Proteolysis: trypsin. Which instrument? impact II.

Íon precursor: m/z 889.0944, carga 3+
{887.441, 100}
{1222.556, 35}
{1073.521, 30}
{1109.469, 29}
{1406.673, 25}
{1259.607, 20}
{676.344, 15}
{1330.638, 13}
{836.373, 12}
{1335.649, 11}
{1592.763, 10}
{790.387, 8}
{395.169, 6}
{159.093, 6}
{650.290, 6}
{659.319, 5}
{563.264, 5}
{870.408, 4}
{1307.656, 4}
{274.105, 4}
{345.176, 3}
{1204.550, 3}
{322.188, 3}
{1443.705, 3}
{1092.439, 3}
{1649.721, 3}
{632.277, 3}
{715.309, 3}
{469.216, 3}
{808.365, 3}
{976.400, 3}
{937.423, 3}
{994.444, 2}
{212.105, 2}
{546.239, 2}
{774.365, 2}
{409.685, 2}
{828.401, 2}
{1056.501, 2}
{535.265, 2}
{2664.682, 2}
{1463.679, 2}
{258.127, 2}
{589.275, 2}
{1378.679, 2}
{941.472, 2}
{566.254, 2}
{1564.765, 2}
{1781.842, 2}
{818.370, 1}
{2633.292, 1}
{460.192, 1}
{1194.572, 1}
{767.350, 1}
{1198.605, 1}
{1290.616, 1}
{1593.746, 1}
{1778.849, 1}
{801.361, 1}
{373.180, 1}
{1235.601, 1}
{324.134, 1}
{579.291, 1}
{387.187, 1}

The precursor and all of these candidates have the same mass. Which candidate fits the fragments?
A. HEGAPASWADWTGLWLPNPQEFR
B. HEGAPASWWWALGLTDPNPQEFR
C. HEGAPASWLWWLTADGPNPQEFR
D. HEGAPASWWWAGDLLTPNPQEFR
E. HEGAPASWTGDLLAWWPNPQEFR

E fits best.

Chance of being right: 99%
Explained peaks:
mz,ion
159.093,imm(W)
212.105,internal PN
258.127,internal AW
274.105,internal TGD
322.188,y2
324.134,b3
387.187,y6-17^2
395.169,b4
409.685,b8-18^2
469.216,b9^2
535.265,a6
546.239,b11-18^2
563.264,b6
579.291,y4
632.277,b7-18
650.290,b7
659.319,y5-17
676.344,y5
790.387,y6
818.370,b8-18
836.373,b8
870.408,y7-17
887.441,y7
937.423,b9
994.444,b10
1056.501,y8-17
1073.521,y8
1109.469,b11
1204.550,b12-18
1222.556,b12
1259.607,y9
1330.638,y10
1335.649,b13
1378.679,a14
1406.673,b14
1443.705,y11
1564.765,a15
1592.763,b15
1778.849,b16